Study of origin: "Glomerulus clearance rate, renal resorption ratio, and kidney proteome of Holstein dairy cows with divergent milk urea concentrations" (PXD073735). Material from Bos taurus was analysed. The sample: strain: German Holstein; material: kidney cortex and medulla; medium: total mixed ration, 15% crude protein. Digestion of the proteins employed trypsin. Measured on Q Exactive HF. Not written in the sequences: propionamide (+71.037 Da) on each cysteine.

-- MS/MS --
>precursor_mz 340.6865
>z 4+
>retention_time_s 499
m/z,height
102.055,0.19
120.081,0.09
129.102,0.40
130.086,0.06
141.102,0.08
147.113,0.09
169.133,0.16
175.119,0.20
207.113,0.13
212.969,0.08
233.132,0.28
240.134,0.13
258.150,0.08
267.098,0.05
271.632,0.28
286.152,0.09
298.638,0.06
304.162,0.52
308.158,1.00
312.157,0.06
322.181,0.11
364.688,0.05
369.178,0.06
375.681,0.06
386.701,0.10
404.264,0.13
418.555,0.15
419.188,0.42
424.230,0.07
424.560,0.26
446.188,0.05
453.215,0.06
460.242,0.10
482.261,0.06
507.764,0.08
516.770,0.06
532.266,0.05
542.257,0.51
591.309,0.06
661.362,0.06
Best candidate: AQKELEEQTRK
Confidence: 90%
Modifications: none | Chemical formula: C56H98N18O21 | Calculated monoisotopic mass: 1358.7154 Da | Mass error: +1.1 ppm | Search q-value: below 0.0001 | Organism: Bos taurus | Stretches of unproven order: A1-K3, E4-E6, E7-Q8, T9-R10
Interpreted peaks:
147.113  y1
404.264  y3
661.362  y5
516.770  y8^2
129.102  y1-H2O
130.086  y1-NH3
258.150  y4-NH3^2
322.181  y5-H2O^2
386.701  y6-H2O^2
507.764  y8-H2O^2
102.055  Imm-E